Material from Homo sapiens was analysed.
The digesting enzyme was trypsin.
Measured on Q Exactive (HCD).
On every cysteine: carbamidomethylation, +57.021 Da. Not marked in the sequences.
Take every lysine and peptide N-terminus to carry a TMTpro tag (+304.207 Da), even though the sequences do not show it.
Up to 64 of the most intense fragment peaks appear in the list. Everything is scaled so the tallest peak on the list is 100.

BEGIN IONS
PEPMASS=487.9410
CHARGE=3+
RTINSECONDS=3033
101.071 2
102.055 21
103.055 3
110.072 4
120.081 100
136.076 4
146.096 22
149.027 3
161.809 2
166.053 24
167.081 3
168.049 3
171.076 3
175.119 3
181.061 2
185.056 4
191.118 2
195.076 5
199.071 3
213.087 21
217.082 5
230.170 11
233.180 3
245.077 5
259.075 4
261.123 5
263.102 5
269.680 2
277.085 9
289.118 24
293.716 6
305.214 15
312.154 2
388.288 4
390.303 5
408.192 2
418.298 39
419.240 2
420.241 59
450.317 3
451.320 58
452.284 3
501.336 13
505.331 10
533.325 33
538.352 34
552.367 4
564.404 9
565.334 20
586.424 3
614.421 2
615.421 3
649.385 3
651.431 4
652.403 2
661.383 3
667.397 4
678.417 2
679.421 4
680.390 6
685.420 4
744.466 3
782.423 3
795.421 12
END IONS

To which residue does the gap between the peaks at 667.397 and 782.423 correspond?
Here the gap is 115.026, a match for aspartate (D) with its residue mass of 115.027.

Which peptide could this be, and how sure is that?
DIFDESK - near certain

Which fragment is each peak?
102.055 [immonium E], 120.081 [immonium F], 199.071 [int. ES-H2O], 217.082 [int. ES], 245.077 [int. DE], 263.102 [int. FD], 269.680 [y2^2], 305.214 [cleaved tag], 420.241 [b1], 451.320 [y1], 505.331 [a2], 533.325 [b2], 538.352 [y2], 649.385 [y3-H2O], 652.403 [a3], 667.397 [y3], 680.390 [b3], 782.423 [y4], 795.421 [b4]

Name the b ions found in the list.
b1, b2, b3 and b4.

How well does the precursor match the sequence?
The computed m/z is 487.9409; the error is therefore +0.2 ppm.